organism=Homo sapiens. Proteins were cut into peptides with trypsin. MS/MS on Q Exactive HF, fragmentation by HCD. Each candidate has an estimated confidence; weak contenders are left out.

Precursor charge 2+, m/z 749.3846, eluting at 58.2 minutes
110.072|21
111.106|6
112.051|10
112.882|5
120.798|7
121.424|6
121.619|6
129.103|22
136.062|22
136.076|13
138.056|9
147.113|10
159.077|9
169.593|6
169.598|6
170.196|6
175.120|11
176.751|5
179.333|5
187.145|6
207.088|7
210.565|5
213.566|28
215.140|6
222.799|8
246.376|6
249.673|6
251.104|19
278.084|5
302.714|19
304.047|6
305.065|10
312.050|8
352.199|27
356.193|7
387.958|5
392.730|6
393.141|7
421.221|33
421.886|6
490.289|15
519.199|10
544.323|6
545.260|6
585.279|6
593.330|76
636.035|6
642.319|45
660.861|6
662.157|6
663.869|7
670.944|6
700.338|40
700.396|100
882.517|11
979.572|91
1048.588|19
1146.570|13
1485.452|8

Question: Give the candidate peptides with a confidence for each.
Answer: TLHS[Phospho]PPLQLQQR, 99%

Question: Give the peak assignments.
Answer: 110.072 (H immonium), 175.120 (y1), 187.145 (a2), 215.140 (b2), 305.065 (internal HS[Phospho]), 352.199 (b3), 421.221 (b4-H3PO4), 490.289 (y8^2+), 519.199 (b4), 544.323 (y4), 593.330 (y10-H3PO4^2+), 642.319 (y10^2+), 700.396 (prec-H3PO4^2+), 882.517 (y7), 979.572 (y8), 1048.588 (y9-H3PO4), 1146.570 (y9)

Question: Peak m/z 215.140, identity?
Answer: Peak at m/z 215.140, assigned b2: the first 2 residues (TL), charge 1+.

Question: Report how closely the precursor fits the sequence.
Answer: The mass error is +3.0 ppm, as the calculated m/z is 749.3823.

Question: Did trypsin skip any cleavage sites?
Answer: The peptide contains none.

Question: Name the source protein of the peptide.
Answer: Inositol hexakisphosphate and diphosphoinositol-pentakisphosphate kinase 1 (PPIP5K1, Q6PFW1), residues 1149 to 1160.